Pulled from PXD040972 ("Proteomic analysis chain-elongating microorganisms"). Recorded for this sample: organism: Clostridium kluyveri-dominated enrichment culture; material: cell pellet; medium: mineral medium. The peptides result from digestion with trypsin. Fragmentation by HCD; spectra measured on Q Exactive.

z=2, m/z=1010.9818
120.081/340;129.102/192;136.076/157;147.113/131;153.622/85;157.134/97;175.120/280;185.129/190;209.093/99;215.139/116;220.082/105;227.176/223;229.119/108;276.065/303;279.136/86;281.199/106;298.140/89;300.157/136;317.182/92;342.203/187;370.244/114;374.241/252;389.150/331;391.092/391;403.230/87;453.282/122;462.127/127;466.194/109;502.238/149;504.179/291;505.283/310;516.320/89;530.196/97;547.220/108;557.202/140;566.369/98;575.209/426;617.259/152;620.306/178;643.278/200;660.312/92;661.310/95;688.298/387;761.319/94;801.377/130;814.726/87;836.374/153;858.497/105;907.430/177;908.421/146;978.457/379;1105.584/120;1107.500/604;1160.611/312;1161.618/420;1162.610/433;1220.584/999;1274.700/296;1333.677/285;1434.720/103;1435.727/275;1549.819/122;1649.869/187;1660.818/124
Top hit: LADC[Carbamidomethyl]DLIIEAASEDMNIK - 99%
Mods: carbamidomethylation on C4
Theoretical neutral mass: 2019.9493 Da
Precursor mass error: -0.1 ppm
Backbone bonds with an ion: 13 of 17
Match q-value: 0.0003
Measured neutral mass: 2019.949 Da
Interpreted peaks: 129.102 y1-H2O | 147.113 y1 | 157.134 a2 | 185.129 b2 | 300.157 b3 | 342.203 int. DLI | 374.241 y3 | 389.150 int. C[Carbamidomethyl]DL | 391.092 int. DC[Carbamidomethyl]D | 462.127 int. ADC[Carbamidomethyl]D | 504.179 int. DC[Carbamidomethyl]DL | 505.283 y4 | 547.220 a5 | 557.202 b5-H2O | 575.209 b5 | 620.306 y5 | 688.298 b6 | 801.377 b7 | 836.374 y7 | 907.430 y8 | 978.457 y9 | 1107.500 y10 | 1220.584 y11 | 1333.677 y12